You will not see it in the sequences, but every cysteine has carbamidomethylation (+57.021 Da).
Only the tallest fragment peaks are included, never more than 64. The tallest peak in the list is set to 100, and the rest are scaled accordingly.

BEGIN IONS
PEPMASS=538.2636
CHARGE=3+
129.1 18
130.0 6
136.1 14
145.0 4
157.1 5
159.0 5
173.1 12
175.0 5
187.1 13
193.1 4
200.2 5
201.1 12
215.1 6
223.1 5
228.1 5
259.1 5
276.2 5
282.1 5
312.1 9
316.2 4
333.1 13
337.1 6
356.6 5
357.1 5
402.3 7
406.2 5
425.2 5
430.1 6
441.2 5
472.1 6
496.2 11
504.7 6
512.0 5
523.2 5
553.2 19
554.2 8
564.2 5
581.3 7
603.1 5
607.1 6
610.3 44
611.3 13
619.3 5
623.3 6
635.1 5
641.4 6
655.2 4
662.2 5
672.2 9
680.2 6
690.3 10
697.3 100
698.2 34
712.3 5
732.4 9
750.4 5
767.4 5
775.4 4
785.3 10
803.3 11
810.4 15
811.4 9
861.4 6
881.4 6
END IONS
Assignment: ISIGGGSCAISGGYGSR[Methyl]
Assignment confidence: favoured, 80%
Lower-ranked matches: none in contention
Precursor neutral mass: 1611.769 Da
Matched peaks: 136.1 Imm-Y, 173.1 a2, 201.1 b2, 259.1 y2-NH3, 276.2 y2, 333.1 y3, 402.3 b9++, 441.2 y9++, 496.2 y4, 553.2 y5, 554.2 y5 iso1, 610.3 y6, 611.3 y6 iso1, 697.3 y7, 698.2 y7 iso1, 732.4 b8, 750.4 y16++, 785.3 b9-H2O, 803.3 b9, 810.4 y8, 811.4 y8 iso1, 881.4 y9

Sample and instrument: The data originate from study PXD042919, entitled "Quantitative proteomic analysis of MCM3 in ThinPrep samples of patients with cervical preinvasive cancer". The sample derives from Homo sapiens. The sample: material: cervical cytology cells (ThinPrep liquid-based sample); method: Orbitrap Fusion Lumos, DDA. Protease for the digest: trypsin. Fragments were measured at unit resolution, so match them within 0.5 m/z.